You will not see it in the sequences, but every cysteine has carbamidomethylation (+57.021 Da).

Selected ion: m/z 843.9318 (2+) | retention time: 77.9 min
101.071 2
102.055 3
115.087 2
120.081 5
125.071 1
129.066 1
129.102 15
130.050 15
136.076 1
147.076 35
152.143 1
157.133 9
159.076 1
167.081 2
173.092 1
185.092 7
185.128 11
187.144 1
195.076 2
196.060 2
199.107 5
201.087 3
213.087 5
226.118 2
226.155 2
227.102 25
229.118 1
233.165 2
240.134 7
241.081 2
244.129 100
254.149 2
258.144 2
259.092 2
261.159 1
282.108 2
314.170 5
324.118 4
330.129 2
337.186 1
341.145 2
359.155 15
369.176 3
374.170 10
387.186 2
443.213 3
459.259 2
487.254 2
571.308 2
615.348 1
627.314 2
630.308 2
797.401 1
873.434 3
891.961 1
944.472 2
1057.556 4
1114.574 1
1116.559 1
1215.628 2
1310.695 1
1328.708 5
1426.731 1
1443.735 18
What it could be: {"LAEEKPEFLGTIDPQ": "99%"}
PTMs: none; Molecular formula: C76H119N17O26; Monoisotopic mass: 1685.8512 Da; Error: -1.3 ppm; Bonds covered: 12 of 14; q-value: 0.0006; Neutral mass: 1685.849 Da; Termini: one end was not made by the enzyme; Residues the ladder does not order: L1-A2, P6-E7
Interpreted peaks:
101.071 2 imm Q
102.055 3 imm E
115.087 2 ?
120.081 5 imm F
125.071 1 ?
129.066 1 y1-H2O
129.102 15 ?
130.050 15 y1-NH3
136.076 1 ?
147.076 35 y1
152.143 1 ?
157.133 9 a2
159.076 1 internal-GT
167.081 2 ?
173.092 1 internal-AE-CO
185.092 7 internal-DP-CO
185.128 11 b2
187.144 1 ?
195.076 2 ?
196.060 2 ?
199.107 5 ?
201.087 3 internal-AE
213.087 5 internal-DP
226.118 2 y2-H2O
226.155 2 internal-KP
227.102 25 y2-NH3
229.118 1 internal-ID
233.165 2 internal-FL-CO
240.134 7 internal-EK-H2O
241.081 2 internal-EE-H2O
244.129 100 y2
254.149 2 ?
258.144 2 internal-EK
259.092 2 internal-EE
261.159 1 internal-FL
282.108 2 ?
314.170 5 b3
324.118 4 ?
330.129 2 internal-AEE
337.186 1 ?
341.145 2 y3-H2O
359.155 15 y3
369.176 3 internal-EEK-H2O
374.170 10 internal-PEF
387.186 2 internal-EEK
443.213 3 b4
459.259 2 ?
487.254 2 internal-PEFL
571.308 2 b5
615.348 1 ?
627.314 2 ?
630.308 2 y6
797.401 1 b7
873.434 3 y8-NH3
891.961 1 ?
944.472 2 b8
1057.556 4 b9
1114.574 1 b10
1116.559 1 y10
1215.628 2 b11
1310.695 1 b12-H2O
1328.708 5 b12
1426.731 1 ?
1443.735 18 b13

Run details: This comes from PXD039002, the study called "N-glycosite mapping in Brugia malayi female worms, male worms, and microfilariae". Sample from Brugia malayi. Sample details: material: microfilariae; time: microfilariae; treatment: PNGase F deglycosylation in 18O water; extract: total tryptic peptides (no enrichment). Cleaved with trypsin. Mass spectrometer Q Exactive, fragmentation HCD.